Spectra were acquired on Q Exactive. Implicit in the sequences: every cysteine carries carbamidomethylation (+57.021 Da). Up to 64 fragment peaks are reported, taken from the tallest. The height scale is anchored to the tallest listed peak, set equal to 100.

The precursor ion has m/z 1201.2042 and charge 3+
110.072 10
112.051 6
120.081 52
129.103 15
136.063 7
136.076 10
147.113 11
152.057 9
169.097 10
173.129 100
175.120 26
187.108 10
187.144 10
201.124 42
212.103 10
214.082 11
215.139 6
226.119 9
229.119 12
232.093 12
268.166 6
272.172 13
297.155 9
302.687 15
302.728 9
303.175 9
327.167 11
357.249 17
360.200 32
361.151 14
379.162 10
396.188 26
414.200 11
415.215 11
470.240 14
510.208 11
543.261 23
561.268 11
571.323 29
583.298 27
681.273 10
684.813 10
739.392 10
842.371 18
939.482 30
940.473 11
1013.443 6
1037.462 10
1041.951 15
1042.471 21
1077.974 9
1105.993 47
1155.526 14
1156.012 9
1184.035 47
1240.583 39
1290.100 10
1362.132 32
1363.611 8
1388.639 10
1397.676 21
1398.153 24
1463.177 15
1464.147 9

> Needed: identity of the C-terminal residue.
Arginine, R.

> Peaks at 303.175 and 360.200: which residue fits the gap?
Subtraction gives 57.025, which matches the residue mass of glycine (G) (57.021).

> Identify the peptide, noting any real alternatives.
#1 SISGSFMAGSVLGVGAGGGVEGEEAGGEDAERPGS(ph)GGAR (very high)

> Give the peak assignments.
175.120 y1, 303.175 y3, 360.200 y4, 681.273 y7, 1037.462 y10, 201.124 b2, 583.298 y7-H3PO4, 739.392 y8-H3PO4, 939.482 y10-H3PO4, 470.240 y10-H3PO4^2, 1240.583 y13-H3PO4, 684.813 y15-H3PO4^2, 842.371 y18-H3PO4^2, 1013.443 y22-H3PO4^2, 1041.951 y23-H3PO4^2, 1105.993 y25-H3PO4^2, 1155.526 y26-H3PO4^2, 1184.035 y27-H3PO4^2, 1290.100 y29-H3PO4^2, 1362.132 y31-H3PO4^2, 1463.177 y33-H3PO4^2, 327.167 b4-H2O, 414.200 b5-H2O, 561.268 b6-H2O, 173.129 a2, 169.097 internal SV-H2O, 187.108 internal SV, 214.082 internal SGS-H2O, 229.119 internal VE, 232.093 internal SGS, 379.162 internal SGSF, 120.081 imm. F, 940.473 y10-H3PO4 M+1, 1156.012 y26-H3PO4^2 M+1

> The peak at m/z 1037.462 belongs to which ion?
m/z 1037.462 is y10: the last 10 residues (AERPGSGGAR), charge 1+.

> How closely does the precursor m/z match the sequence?
The mass error is +3.3 ppm, as the calculated m/z is 1201.2002.

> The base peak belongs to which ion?
It is a2 at m/z 173.129: the first 2 residues (SI), charge 1+, minus CO.